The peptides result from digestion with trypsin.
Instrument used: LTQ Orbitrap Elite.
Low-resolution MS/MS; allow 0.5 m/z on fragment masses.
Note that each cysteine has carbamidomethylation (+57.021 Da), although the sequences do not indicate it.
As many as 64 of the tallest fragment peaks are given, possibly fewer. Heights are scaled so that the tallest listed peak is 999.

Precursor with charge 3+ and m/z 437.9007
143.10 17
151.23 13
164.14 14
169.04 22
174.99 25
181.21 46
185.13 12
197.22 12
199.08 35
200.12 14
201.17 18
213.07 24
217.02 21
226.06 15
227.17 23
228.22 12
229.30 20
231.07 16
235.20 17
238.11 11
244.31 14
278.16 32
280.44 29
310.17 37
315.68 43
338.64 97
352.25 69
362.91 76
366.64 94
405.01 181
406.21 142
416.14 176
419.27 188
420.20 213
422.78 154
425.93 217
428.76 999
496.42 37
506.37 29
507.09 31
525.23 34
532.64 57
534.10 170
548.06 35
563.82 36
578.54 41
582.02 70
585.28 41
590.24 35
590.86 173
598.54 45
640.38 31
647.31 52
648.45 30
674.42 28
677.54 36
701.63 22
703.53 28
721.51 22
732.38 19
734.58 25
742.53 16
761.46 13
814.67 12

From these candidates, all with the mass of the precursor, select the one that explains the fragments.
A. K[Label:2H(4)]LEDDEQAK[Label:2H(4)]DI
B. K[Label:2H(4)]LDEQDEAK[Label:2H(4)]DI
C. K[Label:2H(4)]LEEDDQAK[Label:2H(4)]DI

C = K[Label:2H(4)]LEEDDQAK[Label:2H(4)]DI.

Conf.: strong
Explained peaks:
ion	m/z
y5	578.54
y7(2+)	405.01
y9(2+)	534.10
y10(2+)	590.24
b5(2+)	310.17
b7-H2O(2+)	422.78
y6-NH3(2+) or y6-H2O(2+)	338.64